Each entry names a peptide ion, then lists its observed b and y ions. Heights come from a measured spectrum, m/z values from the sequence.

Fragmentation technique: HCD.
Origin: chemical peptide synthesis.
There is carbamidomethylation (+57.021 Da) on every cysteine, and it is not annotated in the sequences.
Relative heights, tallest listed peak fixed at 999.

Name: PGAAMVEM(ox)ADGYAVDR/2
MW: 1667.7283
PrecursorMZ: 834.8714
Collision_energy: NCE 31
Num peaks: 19
155.081 379 b2
175.119 552 y1
226.119 999 b3
290.146 44 y2
297.156 949 b4
389.214 114 y3
428.196 666 b5
460.251 207 y4
527.265 401 b6
621.277 111 y11++
656.307 127 b7
680.336 451 y6
795.363 249 y7
866.400 133 y8
874.380 7 b9
1013.436 115 y9
1046.428 7 b11
1142.478 104 y10
1241.547 84 y11

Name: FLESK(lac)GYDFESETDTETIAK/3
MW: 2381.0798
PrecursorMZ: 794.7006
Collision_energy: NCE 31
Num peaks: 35
147.113 701 y1
218.150 517 y2
261.160 621 b2
281.166 14 y5++
331.234 155 y3
390.202 301 b3
432.282 331 y4
439.727 9 y8++
449.221 172 b7++
477.234 66 b4
504.248 45 y9++
506.735 102 b8++
561.324 329 y5
580.269 96 b9++
662.372 324 y6
677.350 260 b5
685.820 52 y12++
688.306 62 b11++
743.333 33 y13++
777.399 999 y7
878.447 943 y8
897.435 246 b7
953.434 88 y16++
975.910 15 b16++
1007.489 298 y9
1012.462 650 b8
1026.434 24 b17++
1094.521 774 y10
1118.013 16 y19++
1159.531 124 b9
1223.564 158 y11
1288.573 11 b10
1370.632 30 y12
1485.659 69 y13
1504.648 14 b12

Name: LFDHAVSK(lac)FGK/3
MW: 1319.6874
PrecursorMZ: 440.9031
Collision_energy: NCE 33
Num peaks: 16
147.113 641 y1
204.134 790 y2
257.126 88 b4++
261.160 128 b2
351.203 935 y3
369.213 202 y6++
473.261 859 y8++
513.246 167 b4
530.775 221 y9++
551.319 210 y4
584.283 155 b5
604.309 177 y10++
638.351 765 y5
683.351 145 b6
737.419 695 y6
808.456 999 y7

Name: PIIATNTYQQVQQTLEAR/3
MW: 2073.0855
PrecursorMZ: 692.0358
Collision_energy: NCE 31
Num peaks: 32
175.119 268 y1
188.103 41 y3++
211.144 306 b2
244.645 8 y4++
246.156 377 y2
295.169 8 y5++
324.228 179 b3
375.199 246 y3
395.265 165 b4
423.227 16 y7++
472.762 9 y8++
488.283 231 y4
496.313 120 b5
536.791 5 y9++
589.330 347 y5
600.820 17 y10++
610.356 125 b6
682.352 108 y11++
711.404 239 b7
717.389 455 y6
840.421 50 y14++
845.448 999 y7
874.467 68 b8
932.482 17 y16++
944.516 434 y8
1002.525 123 b9
1072.575 330 y9
1130.584 133 b10
1200.633 153 y10
1229.652 35 b11
1363.696 11 y11
1464.744 8 y12

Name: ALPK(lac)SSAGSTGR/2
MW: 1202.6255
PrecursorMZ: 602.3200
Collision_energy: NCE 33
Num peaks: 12
175.119 146 y1
185.128 58 b2
232.140 17 y2
461.733 17 y9++
477.242 52 y5
510.259 999 y10++
548.279 56 y6
566.801 35 y11++
635.311 104 y7
722.343 463 y8
922.459 137 y9
1019.512 375 y10

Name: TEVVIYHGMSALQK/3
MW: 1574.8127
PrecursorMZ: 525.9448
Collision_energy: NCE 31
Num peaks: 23
138.089 34 y2++
147.113 484 y1
230.150 8 y4++
231.098 999 b2
275.171 180 y2
330.166 88 b3
429.234 41 b4
436.226 297 y8++
450.235 42 b8++
459.293 11 y4
517.758 243 y9++
546.325 36 y5
574.300 120 y10++
623.834 143 y11++
673.368 281 y12++
705.382 59 b6
715.361 8 b13++
734.387 293 y7
871.445 181 y8
1034.509 157 y9
1147.593 37 y10
1246.661 26 y11
1301.656 6 b12

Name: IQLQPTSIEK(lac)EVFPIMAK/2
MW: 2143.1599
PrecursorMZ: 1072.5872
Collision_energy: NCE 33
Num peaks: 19
147.113 59 y1
218.150 76 y2
242.150 999 b2
349.190 177 y3
355.234 205 b3
462.274 20 y4
483.293 23 b4
559.327 396 y5
632.336 9 y10++
706.396 190 y6
768.425 9 b7
805.464 69 y7
831.445 8 y14++
934.507 56 y8
1134.623 46 y9
1263.665 63 y10
1376.749 25 y11
1463.781 24 y12
1661.882 85 y14